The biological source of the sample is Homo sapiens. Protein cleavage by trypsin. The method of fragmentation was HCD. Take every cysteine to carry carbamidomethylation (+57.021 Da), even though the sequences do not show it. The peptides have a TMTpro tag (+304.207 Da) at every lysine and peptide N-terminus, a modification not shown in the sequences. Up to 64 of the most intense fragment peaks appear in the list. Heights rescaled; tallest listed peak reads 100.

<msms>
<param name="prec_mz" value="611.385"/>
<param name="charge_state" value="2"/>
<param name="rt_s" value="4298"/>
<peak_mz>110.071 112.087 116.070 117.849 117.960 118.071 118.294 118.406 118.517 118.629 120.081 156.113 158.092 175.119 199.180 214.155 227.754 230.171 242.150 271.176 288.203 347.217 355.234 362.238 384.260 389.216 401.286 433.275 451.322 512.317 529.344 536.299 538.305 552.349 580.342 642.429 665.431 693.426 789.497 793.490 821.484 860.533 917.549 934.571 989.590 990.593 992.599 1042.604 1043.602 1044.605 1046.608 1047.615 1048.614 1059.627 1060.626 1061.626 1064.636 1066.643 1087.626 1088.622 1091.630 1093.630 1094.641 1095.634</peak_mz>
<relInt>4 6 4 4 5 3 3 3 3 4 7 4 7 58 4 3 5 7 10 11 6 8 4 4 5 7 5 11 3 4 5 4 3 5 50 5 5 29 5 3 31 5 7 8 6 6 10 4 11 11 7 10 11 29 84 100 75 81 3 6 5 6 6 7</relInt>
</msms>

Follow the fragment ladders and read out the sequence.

With m/z 611.385 and charge 2+, the precursor has a neutral mass of 1220.755 Da.

In the y series, reading runs from the C-terminus and begins at water plus a proton (19.018):
y1 175.119: +156.101 = R
y2 288.203: +113.084 = L/I
y3 401.286: +113.083 = L/I
y4 529.344: +128.058 = Q
y5 642.429: +113.085 = L/I
y6 789.497: +147.068 = F
y7 860.533: +71.036 = A
From the final y ion to the whole peptide (MH+): 361.23 = G with the terminal +304.21

From a start of one proton (1.007), the b ions read from the N-terminal end:
b1 362.238: +361.231 = G with the terminal +304.21
b2 433.275: +71.037 = A
b3 580.342: +147.067 = F
b4 693.426: +113.084 = L/I
b5 821.484: +128.058 = Q
b6 934.571: +113.087 = L/I
Step from the last b ion to MH+ less water: 269.18 = a mass that would fit L/I + R

Match = GAFIQLLR, mass (calc.) = 1220.757 Da. Caveat: nothing in these steps tells L from I.

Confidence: 99%
Peaks accounted for: 112.087 Imm-R-NH3; 120.081 Imm-F; 158.092 y1-NH3; 175.119 y1; 271.176 y2-NH3; 288.203 y2; 355.234 IQL internal; 362.238 b1; 384.260 y3-NH3; 389.216 FIQ internal; 401.286 y3; 433.275 b2; 512.317 y4-NH3; 529.344 y4; 552.349 a3; 580.342 b3; 642.429 y5; 665.431 a4; 693.426 b4; 789.497 y6; 793.490 a5; 821.484 b5; 860.533 y7; 917.549 b6-NH3; 934.571 b6